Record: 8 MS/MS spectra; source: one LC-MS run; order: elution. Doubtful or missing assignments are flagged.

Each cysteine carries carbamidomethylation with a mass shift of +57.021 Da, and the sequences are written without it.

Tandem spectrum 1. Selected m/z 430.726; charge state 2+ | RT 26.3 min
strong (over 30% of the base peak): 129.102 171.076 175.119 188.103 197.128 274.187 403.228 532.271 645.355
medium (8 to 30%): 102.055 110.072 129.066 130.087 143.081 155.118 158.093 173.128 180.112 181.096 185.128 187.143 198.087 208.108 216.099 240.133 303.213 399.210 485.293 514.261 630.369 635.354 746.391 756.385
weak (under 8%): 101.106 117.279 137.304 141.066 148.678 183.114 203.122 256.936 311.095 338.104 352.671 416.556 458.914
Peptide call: NTIEEVR
Estimated confidence: 99%
Explained intensity: 51%
Neutral mass: 859.437 Da
Annotation: 102.055 [Imm-E], 158.093 [y1-NH3], 175.119 [y1], 188.103 [a2], 198.087 [b2-H2O], 216.099 [b2], 274.187 [y2], 403.228 [y3], 514.261 [y4-H2O], 532.271 [y4], 645.355 [y5]

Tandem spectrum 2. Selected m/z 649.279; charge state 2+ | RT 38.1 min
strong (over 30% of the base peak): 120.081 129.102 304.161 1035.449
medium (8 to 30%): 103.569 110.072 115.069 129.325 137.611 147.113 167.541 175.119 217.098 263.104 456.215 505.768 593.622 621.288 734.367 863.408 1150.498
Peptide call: FDGDELTTDER
Estimated confidence: 99%
Explained intensity: 65%
Neutral mass: 1296.543 Da
Annotation: 120.081 [Imm-F], 175.119 [y1], 263.104 [b2], 304.161 [y2], 621.288 [y5], 734.367 [y6], 863.408 [y7], 1035.449 [y9], 1150.498 [y10]

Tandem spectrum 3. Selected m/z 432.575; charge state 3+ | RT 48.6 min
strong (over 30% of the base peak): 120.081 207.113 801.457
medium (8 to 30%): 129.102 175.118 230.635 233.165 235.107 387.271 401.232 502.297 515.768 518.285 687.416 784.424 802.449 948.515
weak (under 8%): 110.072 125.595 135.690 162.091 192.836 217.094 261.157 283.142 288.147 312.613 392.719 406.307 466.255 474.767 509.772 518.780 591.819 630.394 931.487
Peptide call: IFTPAAPVHTNK
Estimated confidence: 60%
Neutral mass: 1294.703 Da
Annotation: 110.072 [Imm-H], 120.081 [Imm-F], 129.102 [y1-H2O], 233.165 [a2], 261.157 [b2], 509.772 [y10-NH3 2+], 518.285 [b10 2+], 591.819 [y11 2+]

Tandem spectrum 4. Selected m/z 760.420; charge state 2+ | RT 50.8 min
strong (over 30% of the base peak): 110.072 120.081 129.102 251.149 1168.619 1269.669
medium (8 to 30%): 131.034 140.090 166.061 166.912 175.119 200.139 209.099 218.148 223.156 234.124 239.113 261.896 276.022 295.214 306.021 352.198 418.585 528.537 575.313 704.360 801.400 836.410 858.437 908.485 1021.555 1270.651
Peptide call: LHTFLTTSLPAYR
Estimated confidence: 90%
Explained intensity: 52%
Neutral mass: 1518.825 Da
Annotation: 110.072 [Imm-H], 120.081 [Imm-F], 175.119 [y1], 223.156 [a2], 239.113 [int(HT)], 251.149 [b2], 352.198 [b3], 908.485 [y8], 1021.555 [y9], 1168.619 [y10], 1269.669 [y11]

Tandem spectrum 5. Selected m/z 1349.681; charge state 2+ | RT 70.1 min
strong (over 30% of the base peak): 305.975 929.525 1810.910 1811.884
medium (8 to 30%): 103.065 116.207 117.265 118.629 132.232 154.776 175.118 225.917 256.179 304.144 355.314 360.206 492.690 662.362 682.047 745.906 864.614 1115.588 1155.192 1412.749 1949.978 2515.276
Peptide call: TGSLDEALTPNTSPAQWPGITCLIR
Estimated confidence: 60%
Neutral mass: 2697.347 Da
Annotation: 175.118 [y1], 662.362 [y5], 929.525 [y8], 1115.588 [y9], 1810.910 [y16]

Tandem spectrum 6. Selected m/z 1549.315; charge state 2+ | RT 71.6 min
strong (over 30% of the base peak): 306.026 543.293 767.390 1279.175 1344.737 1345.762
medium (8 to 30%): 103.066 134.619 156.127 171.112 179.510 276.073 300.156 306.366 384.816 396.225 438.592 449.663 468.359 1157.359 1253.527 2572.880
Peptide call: GLELEPGAGLFVAQAGGADPDKFQGVIAELK
Estimated confidence: 60%
Neutral mass: 3096.615 Da
Annotation: 171.112 [b2], 300.156 [b3], 396.225 [int(PGAGL)], 543.293 [int(PGAGLF)], 767.390 [b8], 1344.737 [y12]

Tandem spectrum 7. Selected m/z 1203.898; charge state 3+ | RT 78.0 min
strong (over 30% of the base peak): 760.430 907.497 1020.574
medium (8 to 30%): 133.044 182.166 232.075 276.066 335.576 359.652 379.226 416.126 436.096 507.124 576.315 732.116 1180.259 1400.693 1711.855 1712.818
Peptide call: CDCAFGTLQSDGKNCAISTENFLIFALSNSLR
Estimated confidence: 60%
Neutral mass: 3608.672 Da
Annotation: 133.044 [a1], 232.075 [int(CA)], 276.066 [b2], 436.096 [b3], 507.124 [b4], 576.315 [y5], 760.430 [y7], 907.497 [y8], 1020.574 [y9]

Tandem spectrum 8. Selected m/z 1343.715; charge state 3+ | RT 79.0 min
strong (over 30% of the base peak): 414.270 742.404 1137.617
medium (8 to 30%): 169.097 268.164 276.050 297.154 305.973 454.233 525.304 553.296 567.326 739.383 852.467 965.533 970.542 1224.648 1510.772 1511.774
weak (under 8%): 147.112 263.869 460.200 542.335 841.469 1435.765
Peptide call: GEVPAVWLLDAGIITQETLEALAQGTQSPAQVAEQPAVK
Estimated confidence: 90%
Explained intensity: 91%
Neutral mass: 4028.123 Da
Annotation: 147.112 [y1], 169.097 [int(PA)], 268.164 [int(VPA)], 297.154 [int(PAQ)], 414.270 [y4], 454.233 [b5], 460.200 [int(TQET)], 525.304 [y5-NH3], 542.335 [y5], 553.296 [b6], 567.326 [int(PAVWL)], 739.383 [b7], 742.404 [y7], 841.469 [y8], 852.467 [b8], 965.533 [b9], 1137.617 [y11], 1224.648 [y12], 1435.765 [y14-H2O], 1510.772 [y15], 1511.774 [y15 isotope]

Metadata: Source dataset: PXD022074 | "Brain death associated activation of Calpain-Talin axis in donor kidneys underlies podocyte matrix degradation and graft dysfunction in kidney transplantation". Organism: Homo sapiens. Conditions of this sample: run type: fraction series; material: kidney cortex biopsy, pooled; fraction: gel slice 03. Cleavage enzyme: trypsin. Data were collected on Q Exactive HF.